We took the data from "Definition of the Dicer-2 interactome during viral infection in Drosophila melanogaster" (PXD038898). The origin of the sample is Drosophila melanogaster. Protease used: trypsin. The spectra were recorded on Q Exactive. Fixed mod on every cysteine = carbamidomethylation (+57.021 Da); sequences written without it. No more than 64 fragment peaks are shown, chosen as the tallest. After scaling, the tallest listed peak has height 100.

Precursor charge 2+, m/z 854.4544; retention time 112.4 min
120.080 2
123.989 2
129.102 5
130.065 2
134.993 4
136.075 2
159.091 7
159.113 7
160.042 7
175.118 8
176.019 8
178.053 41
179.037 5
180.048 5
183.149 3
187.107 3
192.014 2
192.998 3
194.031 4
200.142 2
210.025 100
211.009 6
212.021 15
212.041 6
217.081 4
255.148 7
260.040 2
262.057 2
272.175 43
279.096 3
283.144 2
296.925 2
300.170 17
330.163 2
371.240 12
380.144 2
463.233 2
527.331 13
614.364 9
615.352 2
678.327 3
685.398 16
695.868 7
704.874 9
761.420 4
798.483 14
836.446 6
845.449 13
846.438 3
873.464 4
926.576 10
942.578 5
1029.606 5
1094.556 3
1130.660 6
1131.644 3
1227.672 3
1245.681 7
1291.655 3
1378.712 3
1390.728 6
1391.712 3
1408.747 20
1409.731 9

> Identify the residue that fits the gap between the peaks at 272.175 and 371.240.
The difference is 99.065, which corresponds to valine (V), residue mass 99.068.

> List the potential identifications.
WLQREFYTGRVPR (95%)

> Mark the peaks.
272.175 [y2+] | 1408.747 [y11+] | 300.170 [b2+] | 685.398 [y6+] | 527.331 [y4+] | 845.449 [precursor-H2O++] | 371.240 [y3+] | 704.874 [y11++] | 175.118 [y1+] | 159.091 [W immonium] | 255.148 [y2-NH3+] | 695.868 [y11-H2O++] | 1390.728 [y11-H2O+] | 761.420 [y12++] | 1391.712 [y11-NH3+] | 120.080 [F immonium] | 136.075 [Y immonium]

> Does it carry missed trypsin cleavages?
Yes, 2; the enzyme did not cut after R4 and R10.

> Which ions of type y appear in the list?
y1, y2, y3, y4, y6, y11 and y12.